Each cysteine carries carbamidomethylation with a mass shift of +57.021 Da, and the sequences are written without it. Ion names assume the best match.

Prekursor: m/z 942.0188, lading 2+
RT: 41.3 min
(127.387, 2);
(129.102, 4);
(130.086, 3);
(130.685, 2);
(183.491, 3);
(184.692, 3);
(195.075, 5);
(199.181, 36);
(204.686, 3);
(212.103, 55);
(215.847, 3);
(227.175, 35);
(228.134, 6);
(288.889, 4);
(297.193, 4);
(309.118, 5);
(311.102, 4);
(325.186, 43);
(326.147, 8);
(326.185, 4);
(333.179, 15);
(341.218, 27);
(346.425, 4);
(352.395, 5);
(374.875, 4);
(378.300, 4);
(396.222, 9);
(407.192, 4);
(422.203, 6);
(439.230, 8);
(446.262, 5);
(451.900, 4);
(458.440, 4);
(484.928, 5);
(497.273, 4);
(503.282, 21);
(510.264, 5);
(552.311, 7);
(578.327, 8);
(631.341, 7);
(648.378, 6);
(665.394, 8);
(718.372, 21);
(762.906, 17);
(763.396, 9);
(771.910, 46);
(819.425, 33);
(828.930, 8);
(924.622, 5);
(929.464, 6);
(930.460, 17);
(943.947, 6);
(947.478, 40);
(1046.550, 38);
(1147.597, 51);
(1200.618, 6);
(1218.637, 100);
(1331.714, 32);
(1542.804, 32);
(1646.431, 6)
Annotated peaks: 129.102 [y1-18] | 130.086 [y1-17] | 199.181 [a2] | 212.103 [internal-NP] | 227.175 [b2] | 228.134 [internal-IN] | 325.186 [internal-INP] | 326.147 [internal-NPN] | 333.179 [y3] | 341.218 [b3] | 396.222 [internal-PNIA] | 439.230 [internal-INPN] | 446.262 [y4] | 497.273 [internal-PNIAT] | 503.282 [y5] | 552.311 [b5] | 631.341 [y6] | 648.378 [b6-17] | 665.394 [b6] | 718.372 [y7] | 762.906 [y15-18(2+)] | 763.396 [y15-17(2+)] | 771.910 [y15(2+)] | 819.425 [y8] | 828.930 [y16(2+)] | 929.464 [y9-18] | 930.460 [y9-17] | 947.478 [y9] | 1046.550 [y10] | 1147.597 [y11] | 1200.618 [y12-18] | 1218.637 [y12] | 1331.714 [y13] | 1542.804 [y15]
Likeliest peptide: LINPNIATVQTSQGLADK
Confidence: very high, 99%
Runners-up: none
Mods: none
Explained intensity: 87%
Bond coverage: 13 of 17
Species: Homo sapiens
Order taken from the database: P4-N5, A16-K18

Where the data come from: The sample was taken from Homo sapiens. Fragmentation mode: HCD.